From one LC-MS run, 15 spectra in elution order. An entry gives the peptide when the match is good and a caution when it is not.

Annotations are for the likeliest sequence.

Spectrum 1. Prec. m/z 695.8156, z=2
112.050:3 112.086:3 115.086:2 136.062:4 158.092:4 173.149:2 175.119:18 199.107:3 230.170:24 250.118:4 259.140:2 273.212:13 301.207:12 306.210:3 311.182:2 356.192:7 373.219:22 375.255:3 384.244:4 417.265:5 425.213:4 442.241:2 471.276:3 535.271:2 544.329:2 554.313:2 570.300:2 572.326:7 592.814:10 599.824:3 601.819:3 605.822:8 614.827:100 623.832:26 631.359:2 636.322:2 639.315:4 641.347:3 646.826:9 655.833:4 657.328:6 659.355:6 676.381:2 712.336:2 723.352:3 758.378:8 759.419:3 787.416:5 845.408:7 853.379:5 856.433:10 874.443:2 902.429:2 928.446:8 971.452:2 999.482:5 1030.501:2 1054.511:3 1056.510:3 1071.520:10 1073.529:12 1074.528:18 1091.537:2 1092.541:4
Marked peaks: immonium R-17 at 112.086, y_1-17 at 158.092, y_1 at 175.119, whole tag at 230.170, y_2-17 at 259.140, a_1 at 273.212, b_1 at 301.207, y_3-17 at 356.192, y_3 at 373.219, b_2-64 at 384.244, y_4-98 at 442.241, b_3-64 at 471.276, b_3 at 535.271, y_5-98 at 570.300, b_4-64 at 572.326, b_4 at 636.322, precursor-98^2 at 646.826, y_6-98 at 657.328, b_5-64 at 659.355, b_5 at 723.352, y_7-98 at 758.378, b_6-64 at 787.416, y_8-98 at 845.408
Match: [TMT6plex]-AM[Oxidation]STSQS[Phospho]PTR [very high]

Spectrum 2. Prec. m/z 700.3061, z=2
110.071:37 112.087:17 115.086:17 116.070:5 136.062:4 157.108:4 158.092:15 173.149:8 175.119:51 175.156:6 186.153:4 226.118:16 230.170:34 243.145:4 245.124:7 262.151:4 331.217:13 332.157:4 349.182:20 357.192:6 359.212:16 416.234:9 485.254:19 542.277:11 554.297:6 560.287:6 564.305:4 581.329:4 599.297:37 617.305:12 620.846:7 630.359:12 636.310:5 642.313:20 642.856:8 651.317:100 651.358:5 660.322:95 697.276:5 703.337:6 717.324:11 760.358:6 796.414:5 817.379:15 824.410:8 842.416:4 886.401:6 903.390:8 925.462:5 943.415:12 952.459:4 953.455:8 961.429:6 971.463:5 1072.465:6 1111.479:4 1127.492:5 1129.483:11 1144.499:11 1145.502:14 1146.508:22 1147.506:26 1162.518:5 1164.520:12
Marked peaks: immonium R-17 at 112.087, y_1-18 at 157.108, y_1-17 at 158.092, y_1 at 175.119, internal PQ at 226.118, whole tag at 230.170, y_2-17 at 245.124, y_2 at 262.151, a_1 at 331.217, y_3-17 at 332.157, y_3 at 349.182, b_1 at 359.212, b_2 at 416.234, b_3-98 at 485.254, b_4-98 at 542.277, b_5-98 at 599.297, precursor-98^2 at 651.317, b_5 at 697.276, y_6 at 703.337, y_7 at 760.358, y_8 at 817.379, b_7-98 at 824.410, y_9-98 at 886.401, y_10-98 at 943.415, b_8-98 at 953.455
Match: [TMT6plex]-EGS[Phospho]GGPQESSR [very high]

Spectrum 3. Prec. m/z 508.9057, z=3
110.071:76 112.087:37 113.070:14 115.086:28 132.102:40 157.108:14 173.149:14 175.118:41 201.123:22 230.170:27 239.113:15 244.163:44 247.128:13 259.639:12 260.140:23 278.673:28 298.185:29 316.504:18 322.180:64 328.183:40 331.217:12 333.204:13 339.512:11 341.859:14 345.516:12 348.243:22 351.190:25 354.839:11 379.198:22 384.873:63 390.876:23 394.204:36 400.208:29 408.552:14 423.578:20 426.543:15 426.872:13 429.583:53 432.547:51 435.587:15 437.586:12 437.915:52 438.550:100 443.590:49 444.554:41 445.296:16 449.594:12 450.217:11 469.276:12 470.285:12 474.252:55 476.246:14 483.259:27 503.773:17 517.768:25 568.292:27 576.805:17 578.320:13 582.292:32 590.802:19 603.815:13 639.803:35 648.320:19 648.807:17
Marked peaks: immonium H at 110.071, immonium R-17 at 112.087, y_1 at 132.102, whole tag at 230.170, b_2^2 at 244.163, y_2 at 247.128, b_3-18^2 at 278.673, b_1 at 331.217, precursor-98^3 at 476.246, b_6-17^2 at 483.259, b_8-98^2 at 590.802, b_9-98^2 at 648.320
Match: [TMT6plex]-TRSHRDS[Phospho]EDI [low]; [TMT6plex]-TRS[Phospho]HRDSEDI [very low]
Localization is not certain.

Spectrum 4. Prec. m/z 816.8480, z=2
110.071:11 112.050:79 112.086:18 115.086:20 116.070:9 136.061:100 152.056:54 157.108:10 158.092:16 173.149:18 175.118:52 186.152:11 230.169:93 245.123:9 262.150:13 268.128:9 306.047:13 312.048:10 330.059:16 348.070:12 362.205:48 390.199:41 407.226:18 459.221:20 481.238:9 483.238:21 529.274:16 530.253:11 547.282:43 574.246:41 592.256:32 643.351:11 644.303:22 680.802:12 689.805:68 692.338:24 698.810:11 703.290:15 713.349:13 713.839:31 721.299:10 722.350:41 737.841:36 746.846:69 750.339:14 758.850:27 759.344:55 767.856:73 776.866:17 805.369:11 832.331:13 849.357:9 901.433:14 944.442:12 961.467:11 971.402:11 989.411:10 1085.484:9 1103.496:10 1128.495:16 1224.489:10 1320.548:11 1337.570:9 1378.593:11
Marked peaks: immonium R-17 at 112.086, y_1-18 at 157.108, y_1-17 at 158.092, y_1 at 175.118, whole tag at 230.169, y_2-17 at 245.123, y_2 at 262.150, a_1 at 362.205, b_1 at 390.199, b_2-98 at 459.221, y_8^2 at 481.238, y_5-18 at 529.274, y_5-17 at 530.253, y_5 at 547.282, b_3-98 at 574.246, b_10-98^2 at 680.802, b_4-98 at 703.290, precursor-98^2 at 767.856, b_5-98 at 832.331, y_8-17 at 944.442, y_8 at 961.467, b_7-98 at 1085.484
Match: [TMT6plex]-C[Carbamidomethyl]S[Phospho]DEERPSTSR [very high]

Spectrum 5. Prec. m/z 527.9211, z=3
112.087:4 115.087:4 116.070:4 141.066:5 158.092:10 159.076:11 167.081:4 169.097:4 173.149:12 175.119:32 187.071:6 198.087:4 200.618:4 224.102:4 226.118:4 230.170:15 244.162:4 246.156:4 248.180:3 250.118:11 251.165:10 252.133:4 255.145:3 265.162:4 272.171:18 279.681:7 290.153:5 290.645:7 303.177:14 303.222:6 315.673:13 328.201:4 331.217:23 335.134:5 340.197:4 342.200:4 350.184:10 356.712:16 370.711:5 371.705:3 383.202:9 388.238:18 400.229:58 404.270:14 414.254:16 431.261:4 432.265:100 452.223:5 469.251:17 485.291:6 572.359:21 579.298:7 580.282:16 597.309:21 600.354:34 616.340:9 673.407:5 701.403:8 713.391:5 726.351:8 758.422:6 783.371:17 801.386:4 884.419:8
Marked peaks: immonium R-17 at 112.087, internal TG-18 at 141.066, y_1-17 at 158.092, internal TG at 159.076, internal PA at 169.097, y_1 at 175.119, internal GE at 187.071, y_4^2 at 200.618, internal PGA at 226.118, whole tag at 230.170, y_2 at 246.156, y_3 at 303.177, a_1 at 303.222, b_1 at 331.217, y_4-17 at 383.202, y_4 at 400.229, a_2 at 404.270, b_2-18 at 414.254, b_2 at 432.265, y_5-98 at 469.251, a_4 at 572.359, y_6-98 at 597.309, b_4 at 600.354, a_5 at 673.407, b_5 at 701.403, y_7-98 at 726.351, b_6 at 758.422, y_8-98 at 783.371, y_9-98 at 884.419
Match: [TMT6plex]-TTPATGEQS[Phospho]PGAR [very high]

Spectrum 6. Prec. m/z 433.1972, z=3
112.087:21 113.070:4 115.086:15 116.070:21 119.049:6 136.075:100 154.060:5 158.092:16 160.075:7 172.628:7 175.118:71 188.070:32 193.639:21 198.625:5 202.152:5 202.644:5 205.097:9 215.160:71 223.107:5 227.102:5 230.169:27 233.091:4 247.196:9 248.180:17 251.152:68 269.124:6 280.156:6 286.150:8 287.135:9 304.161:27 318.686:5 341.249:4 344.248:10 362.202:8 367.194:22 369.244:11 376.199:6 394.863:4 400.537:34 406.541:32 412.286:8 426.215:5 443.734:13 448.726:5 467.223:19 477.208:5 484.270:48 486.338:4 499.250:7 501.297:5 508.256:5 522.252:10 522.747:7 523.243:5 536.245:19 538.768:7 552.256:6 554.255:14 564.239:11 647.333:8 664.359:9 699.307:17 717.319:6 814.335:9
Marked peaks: immonium R-17 at 112.087, immonium Y at 136.075, y_1-17 at 158.092, y_1 at 175.118, b_1^2 at 193.639, whole tag at 230.169, b_2^2 at 251.152, y_2-18 at 286.150, y_2-17 at 287.135, y_2 at 304.161, b_4-98^2 at 367.194, precursor-98^3 at 400.537, b_5-98^2 at 448.726, y_3 at 467.223, b_2-17 at 484.270, b_2 at 501.297, y_4-98 at 536.245, b_3-17 at 647.333, b_3 at 664.359, y_5-98 at 699.307, b_4-17 at 814.335
Match: [TMT6plex]-RDYS[Phospho]YER [very high]

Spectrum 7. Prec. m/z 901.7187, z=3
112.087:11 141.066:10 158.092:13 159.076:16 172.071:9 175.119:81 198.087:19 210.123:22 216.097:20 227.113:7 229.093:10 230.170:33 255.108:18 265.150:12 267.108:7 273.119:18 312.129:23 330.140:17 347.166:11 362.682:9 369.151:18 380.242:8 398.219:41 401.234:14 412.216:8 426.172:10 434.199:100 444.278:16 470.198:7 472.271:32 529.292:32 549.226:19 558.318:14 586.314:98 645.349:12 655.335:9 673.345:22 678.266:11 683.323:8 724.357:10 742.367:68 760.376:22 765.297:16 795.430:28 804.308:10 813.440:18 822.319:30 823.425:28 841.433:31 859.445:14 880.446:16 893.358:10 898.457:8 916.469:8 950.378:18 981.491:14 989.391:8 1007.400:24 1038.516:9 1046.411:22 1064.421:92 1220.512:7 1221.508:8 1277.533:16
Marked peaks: immonium R-17 at 112.087, internal GT-18 at 141.066, y_1-17 at 158.092, internal GT at 159.076, internal GGG at 172.071, y_1 at 175.119, internal GGT-18 at 198.087, internal GGT at 216.097, internal GGGG at 229.093, whole tag at 230.170, y_2-17 at 273.119, y_3-17 at 330.140, y_3 at 347.166, b_3 at 401.234, y_4 at 434.199, a_4 at 444.278, b_4 at 472.271, b_5 at 529.292, y_5 at 549.226, a_6 at 558.318, b_6 at 586.314, a_7 at 645.349, b_7-18 at 655.335, b_7 at 673.345, y_6 at 678.266, b_8-18 at 742.367, b_8 at 760.376, y_7 at 765.297, y_8-18 at 804.308, y_8 at 822.319, b_9-18 at 841.433, b_9 at 859.445, y_9 at 893.358, b_10-18 at 898.457, b_10 at 916.469, y_10 at 950.378, y_11-18 at 989.391, y_11 at 1007.400, y_12-18 at 1046.411, y_12 at 1064.421, y_14 at 1220.512, y_14+i at 1221.508, y_15 at 1277.533
Match: [TMT6plex]-GGGAGGSSVGT[Phospho]GGGGTGGVGGGAGSEDSGDR [moderate]; [TMT6plex]-GGGAGGSSVGTGGGGT[Phospho]GGVGGGAGSEDSGDR [very low]
Localization is not certain.

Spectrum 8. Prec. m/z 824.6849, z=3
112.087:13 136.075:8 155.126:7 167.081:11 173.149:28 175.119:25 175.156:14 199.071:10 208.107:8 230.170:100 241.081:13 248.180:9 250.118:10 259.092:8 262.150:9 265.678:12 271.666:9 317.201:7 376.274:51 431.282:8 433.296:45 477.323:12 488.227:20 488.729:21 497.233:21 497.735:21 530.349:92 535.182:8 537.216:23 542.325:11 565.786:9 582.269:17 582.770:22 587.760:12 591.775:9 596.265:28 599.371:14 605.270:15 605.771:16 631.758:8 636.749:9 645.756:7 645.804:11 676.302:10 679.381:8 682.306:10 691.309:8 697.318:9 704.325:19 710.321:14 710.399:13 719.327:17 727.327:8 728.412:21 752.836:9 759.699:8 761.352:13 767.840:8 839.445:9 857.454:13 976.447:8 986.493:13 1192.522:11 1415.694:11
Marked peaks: immonium R-17 at 112.087, whole tag at 230.170, y_3^2 at 265.678, b_3-98^2 at 271.666, b_1 at 317.201, y_1 at 376.274, y_2 at 433.296, b_7-98^2 at 488.227, b_7-98^2+i at 488.729, y_3 at 530.349, b_7^2 at 537.216, b_3-98 at 542.325, b_9-98^2 at 596.265, y_4-98 at 599.371, b_10-98^2 at 645.804, y_10-18^2 at 691.309, b_11-98^2 at 710.321, y_5-98 at 728.412, y_6-98 at 857.454, y_7-98 at 986.493
Match: [TMT6plex]-SRS[Phospho]TC[Carbamidomethyl]GDSEVEEES[Phospho]PGK[TMT6plex] [high]

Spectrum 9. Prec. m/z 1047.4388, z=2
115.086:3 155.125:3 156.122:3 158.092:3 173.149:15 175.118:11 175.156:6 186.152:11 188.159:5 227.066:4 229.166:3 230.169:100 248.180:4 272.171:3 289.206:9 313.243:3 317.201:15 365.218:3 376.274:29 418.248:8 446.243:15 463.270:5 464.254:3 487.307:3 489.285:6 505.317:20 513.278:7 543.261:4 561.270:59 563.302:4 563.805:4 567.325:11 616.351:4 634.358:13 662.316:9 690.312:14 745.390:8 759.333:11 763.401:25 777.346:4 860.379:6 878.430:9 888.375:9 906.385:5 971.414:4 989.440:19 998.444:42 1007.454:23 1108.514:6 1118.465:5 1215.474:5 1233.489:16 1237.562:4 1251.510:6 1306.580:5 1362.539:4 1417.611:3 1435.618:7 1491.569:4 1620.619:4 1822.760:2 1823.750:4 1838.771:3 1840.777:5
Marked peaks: whole tag at 230.169, a_1 at 289.206, b_1 at 317.201, y_1 at 376.274, a_2 at 418.248, b_2 at 446.243, y_2-18 at 487.307, y_2 at 505.317, b_3-18 at 543.261, b_3 at 561.270, y_3-18 at 616.351, y_3 at 634.358, a_4 at 662.316, b_4 at 690.312, y_4-18 at 745.390, b_5-98 at 759.333, y_4 at 763.401, y_5 at 878.430, b_6-98 at 888.375, precursor-98^2 at 998.444, y_7 at 1108.514, b_8-98 at 1118.465, b_9-98 at 1233.489, y_8 at 1237.562, y_9-98 at 1306.580, b_10-98 at 1362.539, y_10-98 at 1435.618, b_11-98 at 1491.569, b_12-98 at 1620.619
Match: [TMT6plex]-SEDES[Phospho]ETEDEEEK[TMT6plex] [moderate]; [TMT6plex]-SEDESET[Phospho]EDEEEK[TMT6plex] [very low]
Localization is not certain.

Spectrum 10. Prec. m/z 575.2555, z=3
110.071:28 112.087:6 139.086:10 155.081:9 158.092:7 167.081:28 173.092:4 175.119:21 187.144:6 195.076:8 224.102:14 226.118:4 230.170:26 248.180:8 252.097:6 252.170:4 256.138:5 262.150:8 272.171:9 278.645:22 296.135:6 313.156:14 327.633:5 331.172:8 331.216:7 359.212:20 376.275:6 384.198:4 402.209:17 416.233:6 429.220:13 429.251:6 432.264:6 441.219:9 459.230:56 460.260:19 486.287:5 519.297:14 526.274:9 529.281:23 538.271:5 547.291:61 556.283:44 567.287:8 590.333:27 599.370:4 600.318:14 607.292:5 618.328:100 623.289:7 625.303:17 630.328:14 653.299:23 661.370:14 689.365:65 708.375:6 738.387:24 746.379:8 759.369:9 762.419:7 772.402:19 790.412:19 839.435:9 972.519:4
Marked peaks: immonium R-17 at 112.087, internal PG at 155.081, y_1-17 at 158.092, internal AT at 173.092, y_1 at 175.119, internal PGA at 226.118, whole tag at 230.170, y_2 at 262.150, y_6-98^2 at 278.645, y_6^2 at 327.633, y_3-98 at 331.172, a_1 at 331.216, b_1 at 359.212, y_4-98 at 402.209, a_2 at 432.264, y_5-98 at 459.230, b_2 at 460.260, a_3 at 519.297, b_3-18 at 529.281, b_3 at 547.291, y_6-98 at 556.283, a_4 at 590.333, b_4-18 at 600.318, b_4 at 618.328, a_5 at 661.370, b_5 at 689.365, a_6 at 762.419, b_6-18 at 772.402, b_6 at 790.412, b_8-98 at 972.519
Match: [TMT6plex]-ETSAATLS[Phospho]PGAS[Phospho]SR [high]; [TMT6plex]-ETSAATLS[Phospho]PGASS[Phospho]R [very low]
Localization is not certain.

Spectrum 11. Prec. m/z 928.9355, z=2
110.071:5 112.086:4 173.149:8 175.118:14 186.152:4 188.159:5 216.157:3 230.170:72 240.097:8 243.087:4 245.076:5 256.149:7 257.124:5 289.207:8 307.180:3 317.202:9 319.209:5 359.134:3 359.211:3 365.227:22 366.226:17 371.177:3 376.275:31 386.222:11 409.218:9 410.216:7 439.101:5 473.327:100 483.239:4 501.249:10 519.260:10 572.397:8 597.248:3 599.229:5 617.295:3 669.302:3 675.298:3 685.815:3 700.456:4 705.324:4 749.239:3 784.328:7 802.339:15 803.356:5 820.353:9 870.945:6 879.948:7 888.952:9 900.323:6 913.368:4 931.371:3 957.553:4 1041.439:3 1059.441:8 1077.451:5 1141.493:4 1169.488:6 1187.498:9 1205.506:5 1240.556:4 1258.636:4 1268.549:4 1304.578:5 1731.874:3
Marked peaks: whole tag at 230.170, internal ED at 245.076, internal QQ at 257.124, a_1 at 289.207, b_1 at 317.202, y_1 at 376.275, b_2-98 at 386.222, y_2 at 473.327, b_3-98 at 501.249, y_3 at 572.397, b_3 at 599.229, y_4 at 700.456, b_6-98 at 802.339, precursor-98^2 at 879.948, b_6 at 900.323, b_7-98 at 931.371, y_6 at 957.553, b_8-98 at 1059.441, b_9-98 at 1187.498, y_9 at 1258.636
Match: [TMT6plex]-SS[Phospho]DGEDEQQVPK[TMT6plex] [high]

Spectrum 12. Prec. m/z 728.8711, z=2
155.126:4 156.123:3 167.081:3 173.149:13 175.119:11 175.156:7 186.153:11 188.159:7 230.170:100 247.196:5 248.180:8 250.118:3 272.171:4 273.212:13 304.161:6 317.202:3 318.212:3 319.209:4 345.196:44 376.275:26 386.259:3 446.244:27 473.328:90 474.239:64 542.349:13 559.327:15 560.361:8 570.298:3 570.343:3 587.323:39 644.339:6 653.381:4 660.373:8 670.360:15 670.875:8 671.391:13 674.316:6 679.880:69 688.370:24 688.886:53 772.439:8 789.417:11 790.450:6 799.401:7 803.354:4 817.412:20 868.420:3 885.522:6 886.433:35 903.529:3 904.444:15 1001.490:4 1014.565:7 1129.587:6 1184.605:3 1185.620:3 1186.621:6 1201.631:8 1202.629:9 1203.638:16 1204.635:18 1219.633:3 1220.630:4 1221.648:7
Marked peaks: whole tag at 230.170, a_1 at 317.202, b_1 at 345.196, y_1 at 376.275, a_2 at 446.244, y_2 at 473.328, b_2 at 474.239, y_3-98 at 542.349, a_3 at 559.327, b_3 at 587.323, a_4 at 660.373, b_4-18 at 670.360, y_4-98 at 671.391, precursor-98^2 at 679.880, b_4 at 688.370, y_5-98 at 772.439, a_5 at 789.417, b_5-18 at 799.401, b_5 at 817.412, y_6-98 at 885.522, b_6-98 at 886.433, y_7-98 at 1014.565
Match: [TMT6plex]-DELTES[Phospho]PK[TMT6plex] [very high]

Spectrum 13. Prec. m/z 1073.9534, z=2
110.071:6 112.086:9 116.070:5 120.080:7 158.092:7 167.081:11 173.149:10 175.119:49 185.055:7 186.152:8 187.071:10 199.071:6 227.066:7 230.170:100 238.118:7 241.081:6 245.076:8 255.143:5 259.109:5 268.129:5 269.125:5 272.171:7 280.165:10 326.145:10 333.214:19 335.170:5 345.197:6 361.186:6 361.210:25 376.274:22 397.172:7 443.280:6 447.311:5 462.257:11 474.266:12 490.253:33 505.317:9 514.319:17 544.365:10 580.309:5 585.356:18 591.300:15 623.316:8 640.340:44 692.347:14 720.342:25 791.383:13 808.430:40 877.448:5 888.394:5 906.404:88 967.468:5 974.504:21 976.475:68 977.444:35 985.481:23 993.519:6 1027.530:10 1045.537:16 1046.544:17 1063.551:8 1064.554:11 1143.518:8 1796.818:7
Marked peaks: immonium R-17 at 112.086, y_1-17 at 158.092, y_1 at 175.119, internal AD at 187.071, whole tag at 230.170, a_1 at 333.214, y_3 at 361.186, b_1 at 361.210, a_2 at 462.257, y_4 at 474.266, b_2 at 490.253, b_3 at 591.300, y_6-98 at 640.340, a_4 at 692.347, b_4 at 720.342, b_5 at 791.383, y_8-98 at 808.430, b_6-18 at 888.394, b_6 at 906.404, b_7 at 977.444, b_9-98 at 1143.518
Match: [TMT6plex]-METEADAPS[Phospho]PAPS[Phospho]LGER [very high]

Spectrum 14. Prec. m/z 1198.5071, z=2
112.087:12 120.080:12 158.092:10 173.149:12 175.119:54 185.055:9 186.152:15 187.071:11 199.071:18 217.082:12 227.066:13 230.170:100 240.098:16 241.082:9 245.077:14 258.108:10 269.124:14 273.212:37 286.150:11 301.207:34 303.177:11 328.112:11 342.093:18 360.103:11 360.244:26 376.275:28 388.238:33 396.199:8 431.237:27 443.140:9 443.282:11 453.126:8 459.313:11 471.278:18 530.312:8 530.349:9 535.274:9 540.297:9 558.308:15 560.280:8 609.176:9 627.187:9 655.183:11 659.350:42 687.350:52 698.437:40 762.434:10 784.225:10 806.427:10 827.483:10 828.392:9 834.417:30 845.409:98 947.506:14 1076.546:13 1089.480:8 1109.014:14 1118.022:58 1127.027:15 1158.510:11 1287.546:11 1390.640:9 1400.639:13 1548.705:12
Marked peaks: immonium R-17 at 112.087, immonium F at 120.080, y_1-17 at 158.092, y_1 at 175.119, whole tag at 230.170, a_1 at 273.212, y_2-17 at 286.150, b_1 at 301.207, y_2 at 303.177, a_2 at 360.244, b_2 at 388.238, y_3 at 431.237, b_3-64 at 471.278, b_3 at 535.274, b_4-64 at 558.308, y_4 at 560.280, y_5 at 659.350, b_5-64 at 687.350, b_6-64 at 834.417, y_7 at 845.409, b_7-64 at 947.506, b_8-64 at 1076.546, y_9 at 1089.480, y_10-98 at 1158.510, y_11-98 at 1287.546, y_12-98 at 1400.639
Match: [TMT6plex]-ASM[Oxidation]SEFLES[Phospho]EDGEVEQQR [high]; [TMT6plex]-ASM[Oxidation]S[Phospho]EFLESEDGEVEQQR [very low]
Localization is not certain.

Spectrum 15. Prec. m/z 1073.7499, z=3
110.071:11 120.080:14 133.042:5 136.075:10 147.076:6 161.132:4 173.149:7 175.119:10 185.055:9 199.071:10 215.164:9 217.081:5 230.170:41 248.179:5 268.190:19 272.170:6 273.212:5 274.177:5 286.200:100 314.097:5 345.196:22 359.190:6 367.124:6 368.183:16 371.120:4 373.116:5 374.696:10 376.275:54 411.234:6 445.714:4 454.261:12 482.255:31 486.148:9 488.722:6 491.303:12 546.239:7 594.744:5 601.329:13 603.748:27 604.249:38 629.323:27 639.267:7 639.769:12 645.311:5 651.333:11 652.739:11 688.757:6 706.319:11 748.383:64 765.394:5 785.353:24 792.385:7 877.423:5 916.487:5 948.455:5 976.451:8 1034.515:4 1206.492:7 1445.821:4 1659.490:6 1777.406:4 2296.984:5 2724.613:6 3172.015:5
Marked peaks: immonium H at 110.071, immonium F at 120.080, immonium C(cam) at 133.042, immonium Y at 136.075, whole tag at 230.170, b_1 at 345.196, internal PC[Carbamidomethyl]D at 373.116, y_4^2 at 374.696, y_1 at 376.275, a_2 at 454.261, b_2 at 482.255, b_6-98^2 at 488.722, y_2 at 491.303, b_7-98^2 at 546.239, a_3 at 601.329, b_8-98^2 at 603.748, b_8-98^2+i at 604.249, b_3 at 629.323, b_9-98^2 at 639.267, y_3 at 651.333, b_8^2 at 652.739, y_4 at 748.383, b_4 at 792.385, y_5 at 877.423, y_6 at 948.455, b_8-98 at 1206.492
Match: [TMT6plex]-DHFYS[Phospho]DDDAIEADS[Phospho]EGDAEPC[Carbamidomethyl]DK[TMT6plex] [very high]

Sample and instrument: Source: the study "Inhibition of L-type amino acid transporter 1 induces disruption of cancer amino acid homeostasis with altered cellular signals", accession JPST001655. In terms of species, the sample is from Homo sapiens. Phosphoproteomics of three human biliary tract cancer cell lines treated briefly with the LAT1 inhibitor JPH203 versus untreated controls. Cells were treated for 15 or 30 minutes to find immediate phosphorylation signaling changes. Experimental condition: material: biliary tract cancer cells; strain: KKU-100; time: 15 min; extract: Fe(III)-IMAC phosphopeptide enrichment. Digestion of the proteins employed trypsin. What were the spectra measured on? Q Exactive.